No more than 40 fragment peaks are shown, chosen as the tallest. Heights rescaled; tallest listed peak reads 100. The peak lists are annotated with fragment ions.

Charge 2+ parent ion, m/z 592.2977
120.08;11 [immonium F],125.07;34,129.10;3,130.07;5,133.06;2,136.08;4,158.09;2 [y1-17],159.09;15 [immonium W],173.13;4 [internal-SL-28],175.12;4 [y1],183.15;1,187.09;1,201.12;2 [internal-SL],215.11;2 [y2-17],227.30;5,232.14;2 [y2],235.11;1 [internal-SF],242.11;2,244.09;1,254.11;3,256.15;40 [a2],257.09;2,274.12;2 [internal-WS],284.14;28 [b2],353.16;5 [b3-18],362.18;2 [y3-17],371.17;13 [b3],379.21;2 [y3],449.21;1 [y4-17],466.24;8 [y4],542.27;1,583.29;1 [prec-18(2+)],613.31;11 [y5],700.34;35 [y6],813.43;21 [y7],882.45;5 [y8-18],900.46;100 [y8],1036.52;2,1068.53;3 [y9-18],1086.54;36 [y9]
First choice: PWSLSFSFGR
Chance of being right: 0.99
Monoisotopic mass: 1182.5822 Da | Explained intensity: 85% | Order taken from the database: none

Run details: Sample organism: Arabidopsis thaliana. Seedlings in ½ MS or nitrogen-free ½ MS overnight, 50 µM biotin 1 h; streptavidin pull-down, on-bead trypsin digestion; nanoLC C18 120 min gradient, Orbitrap Exploris 480 DDA with FAIMS (CV −45/−60/−75 V). Sample conditions: strain: Col-0; material: seedlings, 7-day-old; extract: streptavidin pull-down of biotinylated proteins, on-bead trypsin digest. Digestion: trypsin. Fragmentation by HCD; spectra measured on Orbitrap Exploris 480.